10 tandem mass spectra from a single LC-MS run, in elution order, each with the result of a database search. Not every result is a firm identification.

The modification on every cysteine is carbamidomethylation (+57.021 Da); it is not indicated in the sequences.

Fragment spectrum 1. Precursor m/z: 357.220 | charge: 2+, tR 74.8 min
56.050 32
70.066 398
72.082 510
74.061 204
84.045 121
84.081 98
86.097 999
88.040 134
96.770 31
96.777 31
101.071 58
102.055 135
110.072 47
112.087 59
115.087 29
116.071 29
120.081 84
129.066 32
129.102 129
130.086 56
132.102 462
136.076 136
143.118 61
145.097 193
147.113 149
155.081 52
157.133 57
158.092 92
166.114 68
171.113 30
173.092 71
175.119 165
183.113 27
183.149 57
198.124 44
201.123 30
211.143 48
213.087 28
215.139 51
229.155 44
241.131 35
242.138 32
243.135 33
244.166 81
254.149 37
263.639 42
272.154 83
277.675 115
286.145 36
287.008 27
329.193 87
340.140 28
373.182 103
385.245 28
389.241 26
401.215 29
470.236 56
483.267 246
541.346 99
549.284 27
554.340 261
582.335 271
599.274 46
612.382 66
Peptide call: TARPGVL
Reliability: 0.45
Lower-ranked matches: TARPGVI, 0.45
Leucine and isoleucine cannot be told apart here.
Observed mass: 712.425 Da
Fragment assignments for the leading candidate:
mz,ion
70.066,imm P
72.082,imm V
74.061,a1
86.097,imm L/I
112.087,imm R-NH3
132.102,y1
145.097,a2
155.081,b2-H2O
173.092,b2
242.138,b5²⁺
254.149,int. PGV
329.193,b3
385.245,y4
483.267,b5
541.346,y5
554.340,a6
582.335,b6
612.382,y6

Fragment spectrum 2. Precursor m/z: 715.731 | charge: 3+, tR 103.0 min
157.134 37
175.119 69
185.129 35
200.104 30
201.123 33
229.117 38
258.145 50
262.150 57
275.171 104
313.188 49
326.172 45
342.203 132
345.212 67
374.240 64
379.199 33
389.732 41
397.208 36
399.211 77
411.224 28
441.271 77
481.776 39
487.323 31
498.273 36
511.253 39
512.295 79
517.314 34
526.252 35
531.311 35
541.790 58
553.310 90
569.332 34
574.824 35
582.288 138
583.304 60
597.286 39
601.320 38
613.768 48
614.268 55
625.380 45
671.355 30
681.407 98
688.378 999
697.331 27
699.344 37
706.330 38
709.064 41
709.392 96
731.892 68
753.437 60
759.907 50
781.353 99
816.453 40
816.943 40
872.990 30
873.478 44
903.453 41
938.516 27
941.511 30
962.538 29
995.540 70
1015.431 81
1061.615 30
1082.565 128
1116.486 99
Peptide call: KLRPGEPPSVSGGQQLLHSR with an M+2 precursor
Reliability: 0.99
Molecular formula: C92H155N31O28 | Share of listed intensity explained: 31% | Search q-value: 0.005 | Observed mass: 2144.171 Da (M+2 peak)
Fragment assignments:
mz,ion
175.119,y1
262.150,y2
389.732,b7²⁺
399.211,y3
481.776,b9²⁺
498.273,y9²⁺
512.295,y4
531.311,b10²⁺
541.790,y10²⁺
574.824,b11²⁺
625.380,y5
681.407,b6
709.064,precursor-H2O³⁺
709.392,precursor-NH3³⁺
731.892,y14²⁺
753.437,y6
759.907,b15²⁺
816.453,b16²⁺
872.990,b17²⁺
938.516,y8
941.511,b18²⁺
962.538,b9
995.540,y9
1061.615,b10
1082.565,y10

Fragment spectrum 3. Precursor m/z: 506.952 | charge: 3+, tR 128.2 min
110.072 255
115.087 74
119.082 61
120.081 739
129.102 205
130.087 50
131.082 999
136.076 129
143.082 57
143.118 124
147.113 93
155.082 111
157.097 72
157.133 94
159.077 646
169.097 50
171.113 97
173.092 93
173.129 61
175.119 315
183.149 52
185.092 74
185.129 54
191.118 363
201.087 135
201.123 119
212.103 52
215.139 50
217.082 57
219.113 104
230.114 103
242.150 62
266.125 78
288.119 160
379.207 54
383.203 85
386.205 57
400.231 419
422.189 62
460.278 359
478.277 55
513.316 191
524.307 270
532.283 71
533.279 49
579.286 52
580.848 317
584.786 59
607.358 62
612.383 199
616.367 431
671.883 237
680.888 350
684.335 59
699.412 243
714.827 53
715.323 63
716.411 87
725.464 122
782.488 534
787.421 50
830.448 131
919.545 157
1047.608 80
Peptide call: unknown
Observed mass: 1517.834 Da

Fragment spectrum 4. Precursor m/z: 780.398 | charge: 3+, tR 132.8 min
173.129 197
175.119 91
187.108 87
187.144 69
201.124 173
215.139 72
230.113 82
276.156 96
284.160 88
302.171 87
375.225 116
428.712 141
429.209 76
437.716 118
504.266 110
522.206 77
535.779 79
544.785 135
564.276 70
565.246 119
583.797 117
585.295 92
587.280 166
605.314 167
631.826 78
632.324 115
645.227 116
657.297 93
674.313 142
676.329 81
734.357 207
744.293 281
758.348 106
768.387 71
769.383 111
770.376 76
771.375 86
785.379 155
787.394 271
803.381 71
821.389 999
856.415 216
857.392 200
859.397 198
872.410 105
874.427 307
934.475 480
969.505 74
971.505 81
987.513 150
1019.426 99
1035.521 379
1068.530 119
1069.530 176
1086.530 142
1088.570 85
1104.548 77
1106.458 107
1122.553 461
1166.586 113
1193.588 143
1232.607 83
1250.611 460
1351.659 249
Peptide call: GSGKEQSISITGASTLSDNEVEK with an M+2 precursor
Reliability: 0.85
Lower-ranked matches: anything else, 0.15
Molecular formula: C95H161N27O41 | Share of listed intensity explained: 31% | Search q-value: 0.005 | Observed mass: 2338.172 Da (M+2 peak)
Fragment assignments:
mz,ion
230.113,b5²⁺
276.156,y2
284.160,int. SIT-H2O
302.171,int. SIT
375.225,y3
428.712,b9-H2O²⁺
429.209,b9-NH3²⁺
437.716,b9²⁺
504.266,y4
535.779,b11-H2O²⁺
544.785,b11²⁺
587.280,b6
674.313,b7
769.383,b8-H2O
770.376,b8-NH3
771.375,b8-NH3 13C
787.394,b8
856.415,b9-H2O
857.392,b9-NH3
874.427,b9
969.505,b10-H2O
987.513,b10
1068.530,y20²⁺
1088.570,b11

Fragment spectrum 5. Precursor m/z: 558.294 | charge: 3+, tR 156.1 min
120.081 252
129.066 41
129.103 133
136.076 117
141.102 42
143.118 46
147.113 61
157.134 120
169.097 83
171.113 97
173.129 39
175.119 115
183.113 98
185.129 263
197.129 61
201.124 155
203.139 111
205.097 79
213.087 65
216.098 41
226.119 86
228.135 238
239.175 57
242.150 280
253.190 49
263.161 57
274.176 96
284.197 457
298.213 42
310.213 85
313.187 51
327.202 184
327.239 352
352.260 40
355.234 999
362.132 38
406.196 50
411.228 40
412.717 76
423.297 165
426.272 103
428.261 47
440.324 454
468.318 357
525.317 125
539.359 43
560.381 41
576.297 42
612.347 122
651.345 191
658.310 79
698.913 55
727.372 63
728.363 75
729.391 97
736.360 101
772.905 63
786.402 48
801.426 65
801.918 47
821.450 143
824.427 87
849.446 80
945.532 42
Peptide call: unknown
Observed mass: 1671.860 Da

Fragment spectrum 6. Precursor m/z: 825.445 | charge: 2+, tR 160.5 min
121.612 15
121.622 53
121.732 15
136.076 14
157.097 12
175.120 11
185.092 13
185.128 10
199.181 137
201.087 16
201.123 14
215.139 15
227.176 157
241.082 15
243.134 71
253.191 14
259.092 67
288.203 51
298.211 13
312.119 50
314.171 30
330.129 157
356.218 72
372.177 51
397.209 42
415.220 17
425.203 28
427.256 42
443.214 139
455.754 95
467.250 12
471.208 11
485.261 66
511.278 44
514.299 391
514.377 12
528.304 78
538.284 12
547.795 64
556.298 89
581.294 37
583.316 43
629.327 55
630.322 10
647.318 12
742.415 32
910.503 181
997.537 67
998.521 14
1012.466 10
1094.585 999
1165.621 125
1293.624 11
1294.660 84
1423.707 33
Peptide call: unassigned
Observed mass: 1648.875 Da

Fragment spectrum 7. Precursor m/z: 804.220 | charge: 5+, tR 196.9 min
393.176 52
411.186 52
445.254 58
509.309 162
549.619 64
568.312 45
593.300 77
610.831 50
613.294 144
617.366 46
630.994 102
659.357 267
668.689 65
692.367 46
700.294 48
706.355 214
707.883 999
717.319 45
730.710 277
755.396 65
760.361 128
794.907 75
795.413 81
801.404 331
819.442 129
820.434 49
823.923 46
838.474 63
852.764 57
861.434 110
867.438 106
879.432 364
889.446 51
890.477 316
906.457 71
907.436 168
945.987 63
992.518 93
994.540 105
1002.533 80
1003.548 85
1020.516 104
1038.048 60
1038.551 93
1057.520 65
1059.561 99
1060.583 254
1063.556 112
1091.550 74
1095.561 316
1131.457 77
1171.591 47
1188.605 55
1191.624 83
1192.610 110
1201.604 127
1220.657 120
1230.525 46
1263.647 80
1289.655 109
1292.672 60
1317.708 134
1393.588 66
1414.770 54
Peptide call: WRDSERPEIVLQHMLIADPDPTPPPEGVSLEPPAPK with an M+3 precursor
Reliability: 0.90
Molecular formula: C180H281N47O55S | Share of listed intensity explained: 50% | Observed mass: 4016.064 Da (M+3 peak)
Fragment assignments:
mz,ion
411.186,int. PDPT
509.309,y5
549.619,b13³⁺
593.300,b14³⁺
610.831,y12²⁺
630.994,b15³⁺
659.357,y13²⁺
668.689,b16³⁺
692.367,b17³⁺
707.883,y14²⁺
730.710,b18³⁺
755.396,b12²⁺
801.404,b20³⁺
823.923,b13²⁺
838.474,y8
867.438,b22³⁺
889.446,b14²⁺
945.987,b15²⁺
1002.533,b16²⁺
1038.048,b17²⁺
1038.551,b17²⁺ 13C
1095.561,b18²⁺
1201.604,b20²⁺
1220.657,y12
1317.708,y13
1414.770,y14

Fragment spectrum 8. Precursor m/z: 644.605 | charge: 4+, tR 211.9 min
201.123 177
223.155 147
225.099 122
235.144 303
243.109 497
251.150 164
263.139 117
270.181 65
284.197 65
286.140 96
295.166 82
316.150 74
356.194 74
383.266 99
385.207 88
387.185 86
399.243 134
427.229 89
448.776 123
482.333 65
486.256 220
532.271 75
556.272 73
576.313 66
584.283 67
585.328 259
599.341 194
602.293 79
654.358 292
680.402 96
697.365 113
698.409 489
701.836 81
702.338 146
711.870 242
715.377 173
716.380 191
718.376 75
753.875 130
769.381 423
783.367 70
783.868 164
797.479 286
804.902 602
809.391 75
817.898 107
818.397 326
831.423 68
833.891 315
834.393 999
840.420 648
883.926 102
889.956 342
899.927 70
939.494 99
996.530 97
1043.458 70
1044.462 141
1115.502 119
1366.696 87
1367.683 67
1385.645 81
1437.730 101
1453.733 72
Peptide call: VTDVAVLVVAADDGVRPQTLEAISH
Reliability: 0.90
Molecular formula: C112H187N31O38 | Share of listed intensity explained: 51% | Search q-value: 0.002 | Observed mass: 2574.391 Da
Fragment assignments:
mz,ion
201.123,b2
225.099,y2-H2O
243.109,y2
270.181,int. VAV
284.197,int. AVL
286.140,int. DVA
316.150,b3
356.194,y3
383.266,int. VAVL
385.207,int. DVAV
387.185,int. TDVA
427.229,y4
486.256,b5
556.272,y5
576.313,y10²⁺
585.328,b6
654.358,y12²⁺
680.402,b7-H2O
698.409,b7
711.870,y13²⁺
769.381,y14²⁺
797.479,b8
804.902,y15²⁺
831.423,y16-H2O²⁺
840.420,y16²⁺
889.956,y17²⁺
939.494,y18²⁺

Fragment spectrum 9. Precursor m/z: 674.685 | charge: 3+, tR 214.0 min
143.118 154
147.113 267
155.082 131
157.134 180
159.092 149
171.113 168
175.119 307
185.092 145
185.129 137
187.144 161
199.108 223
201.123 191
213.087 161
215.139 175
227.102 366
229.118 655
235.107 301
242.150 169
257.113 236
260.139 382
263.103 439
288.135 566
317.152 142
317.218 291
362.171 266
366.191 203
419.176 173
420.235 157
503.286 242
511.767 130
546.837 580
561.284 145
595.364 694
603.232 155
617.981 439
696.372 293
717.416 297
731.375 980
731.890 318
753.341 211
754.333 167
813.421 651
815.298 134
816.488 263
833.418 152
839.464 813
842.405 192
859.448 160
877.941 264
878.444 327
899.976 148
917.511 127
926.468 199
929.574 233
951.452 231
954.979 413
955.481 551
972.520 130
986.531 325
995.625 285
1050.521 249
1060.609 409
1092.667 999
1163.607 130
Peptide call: no confident match
Observed mass: 2021.033 Da

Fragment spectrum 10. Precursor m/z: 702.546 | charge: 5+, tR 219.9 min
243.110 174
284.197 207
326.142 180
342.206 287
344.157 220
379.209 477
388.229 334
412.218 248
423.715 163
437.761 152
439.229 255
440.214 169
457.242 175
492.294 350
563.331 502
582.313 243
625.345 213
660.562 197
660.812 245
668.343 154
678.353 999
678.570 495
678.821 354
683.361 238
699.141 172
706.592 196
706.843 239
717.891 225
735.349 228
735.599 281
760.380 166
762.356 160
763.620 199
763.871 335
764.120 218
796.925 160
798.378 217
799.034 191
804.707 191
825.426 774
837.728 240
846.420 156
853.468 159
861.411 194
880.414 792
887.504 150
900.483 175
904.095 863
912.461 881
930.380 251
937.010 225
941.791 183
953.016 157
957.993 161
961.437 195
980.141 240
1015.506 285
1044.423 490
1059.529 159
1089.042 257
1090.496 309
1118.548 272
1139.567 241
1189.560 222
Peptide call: AGNTLLDIAGAVEDHVKAHGYSVVEDYTGHGVGR with an M+1 precursor
Reliability: 0.90
Molecular formula: C152H235N45O51 | Share of listed intensity explained: 33% | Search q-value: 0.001 | Observed mass: 3507.694 Da (M+1 peak)
Fragment assignments:
mz,ion
243.110,b3
326.142,b4-H2O
344.157,b4
388.229,y4
423.715,y8²⁺
439.229,b5-H2O
440.214,b5-NH3
457.242,b5
582.313,y6
683.361,y7
798.378,y15²⁺
804.707,y22³⁺
837.728,y23³⁺
846.420,y8
861.411,y24³⁺
880.414,y25³⁺
904.095,y26³⁺
941.791,y27³⁺
961.437,y9
980.141,y28³⁺
1090.496,y10
1189.560,y11

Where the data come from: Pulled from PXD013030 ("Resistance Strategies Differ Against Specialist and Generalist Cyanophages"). Protease for the digest: trypsin. Spectra were acquired by HCD fragmentation; the instrument was Q Exactive.